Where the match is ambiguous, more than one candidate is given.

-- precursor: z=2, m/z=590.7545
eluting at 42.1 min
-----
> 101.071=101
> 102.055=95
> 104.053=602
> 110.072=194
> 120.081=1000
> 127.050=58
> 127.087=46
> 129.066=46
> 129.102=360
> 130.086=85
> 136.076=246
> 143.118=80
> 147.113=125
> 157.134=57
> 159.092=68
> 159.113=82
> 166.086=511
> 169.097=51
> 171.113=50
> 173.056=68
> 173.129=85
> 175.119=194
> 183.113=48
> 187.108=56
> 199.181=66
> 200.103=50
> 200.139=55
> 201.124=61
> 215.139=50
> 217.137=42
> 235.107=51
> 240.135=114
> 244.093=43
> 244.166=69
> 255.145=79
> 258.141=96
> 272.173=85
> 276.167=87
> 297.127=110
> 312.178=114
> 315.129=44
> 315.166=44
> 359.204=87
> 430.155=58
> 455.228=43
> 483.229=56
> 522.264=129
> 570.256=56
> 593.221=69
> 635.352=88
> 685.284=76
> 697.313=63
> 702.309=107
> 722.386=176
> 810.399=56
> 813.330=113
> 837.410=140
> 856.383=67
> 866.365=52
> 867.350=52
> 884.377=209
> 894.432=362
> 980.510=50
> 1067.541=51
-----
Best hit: KYYDDQAMF 99%
Formula: C54H73N11O17S; Matched intensity: 42%; Measured neutral mass: 1179.494 Da
Fragment assignments:
-----
> 101.071=101 imm Q
> 102.055=95 unassigned
> 104.053=602 imm M
> 110.072=194 unassigned
> 120.081=1000 imm F
> 127.050=58 unassigned
> 127.087=46 unassigned
> 129.066=46 unassigned
> 129.102=360 unassigned
> 130.086=85 unassigned
> 136.076=246 imm Y
> 143.118=80 unassigned
> 147.113=125 unassigned
> 157.134=57 unassigned
> 159.092=68 unassigned
> 159.113=82 unassigned
> 166.086=511 y1
> 169.097=51 unassigned
> 171.113=50 unassigned
> 173.056=68 unassigned
> 173.129=85 unassigned
> 175.119=194 unassigned
> 183.113=48 unassigned
> 187.108=56 unassigned
> 199.181=66 unassigned
> 200.103=50 unassigned
> 200.139=55 unassigned
> 201.124=61 unassigned
> 215.139=50 unassigned
> 217.137=42 unassigned
> 235.107=51 unassigned
> 240.135=114 unassigned
> 244.093=43 unassigned
> 244.166=69 unassigned
> 255.145=79 unassigned
> 258.141=96 unassigned
> 272.173=85 unassigned
> 276.167=87 unassigned
> 297.127=110 y2
> 312.178=114 unassigned
> 315.129=44 int. DQA
> 315.166=44 unassigned
> 359.204=87 unassigned
> 430.155=58 int. DDQA
> 455.228=43 b3
> 483.229=56 unassigned
> 522.264=129 unassigned
> 570.256=56 b4
> 593.221=69 unassigned
> 635.352=88 unassigned
> 685.284=76 b5
> 697.313=63 unassigned
> 702.309=107 unassigned
> 722.386=176 unassigned
> 810.399=56 unassigned
> 813.330=113 unassigned
> 837.410=140 unassigned
> 856.383=67 a7
> 866.365=52 b7-H2O
> 867.350=52 b7-NH3
> 884.377=209 b7
> 894.432=362 unassigned
> 980.510=50 unassigned
> 1067.541=51 unassigned
-----

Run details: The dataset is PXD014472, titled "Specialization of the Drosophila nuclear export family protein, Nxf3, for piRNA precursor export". Source species: Drosophila melanogaster. Sample details: strain: w1118; material: ovary; genotype: wild type (control); time: 3-5 days old; treatment: Nxf3 immunoprecipitation; extract: anti-Nxf3 immunoprecipitate, on-bead trypsin digest. Proteins were digested with trypsin. The peptide ions were fragmented by HCD; the mass spectrometer was Q Exactive HF.